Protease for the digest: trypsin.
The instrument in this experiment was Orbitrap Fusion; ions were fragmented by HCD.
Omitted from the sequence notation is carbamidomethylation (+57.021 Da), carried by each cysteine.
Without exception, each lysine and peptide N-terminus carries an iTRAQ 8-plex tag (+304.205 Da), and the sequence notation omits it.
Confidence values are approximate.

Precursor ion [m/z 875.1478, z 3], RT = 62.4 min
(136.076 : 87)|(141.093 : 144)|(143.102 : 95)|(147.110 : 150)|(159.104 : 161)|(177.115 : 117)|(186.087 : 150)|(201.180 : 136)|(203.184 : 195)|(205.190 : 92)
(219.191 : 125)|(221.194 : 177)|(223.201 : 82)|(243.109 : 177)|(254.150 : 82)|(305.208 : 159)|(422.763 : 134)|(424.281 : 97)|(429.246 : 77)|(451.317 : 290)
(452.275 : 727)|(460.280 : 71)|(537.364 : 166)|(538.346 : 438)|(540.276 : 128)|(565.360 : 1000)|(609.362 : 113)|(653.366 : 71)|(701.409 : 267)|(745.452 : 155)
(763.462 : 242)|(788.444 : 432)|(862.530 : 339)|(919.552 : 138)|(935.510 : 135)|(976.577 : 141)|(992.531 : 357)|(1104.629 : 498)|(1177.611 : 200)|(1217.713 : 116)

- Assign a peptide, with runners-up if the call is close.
  * FLPTVGGQLGTAGQGFSYSK, 99%

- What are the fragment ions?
  immonium Y at 136.076 | GQ internal at 186.087 | GGQ internal at 243.109 | a1 at 424.281 | y1 at 451.317 | b1 at 452.275 | a2 at 537.364 | y2 at 538.346 | PTVGGQ internal at 540.276 | b2 at 565.360 | y3 at 701.409 | b4-H2O at 745.452 | b4 at 763.462 | y4 at 788.444 | b5 at 862.530 | b6 at 919.552 | y5 at 935.510 | b7 at 976.577 | y6 at 992.531 | b8 at 1104.629 | y8 at 1177.611 | b9 at 1217.713

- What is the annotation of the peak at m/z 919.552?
  The peak at m/z 919.552 is b6: the first 6 residues (FLPTVG), charge 1+.

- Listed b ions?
  b1, b2, b4, b5, b6, b7, b8 and b9.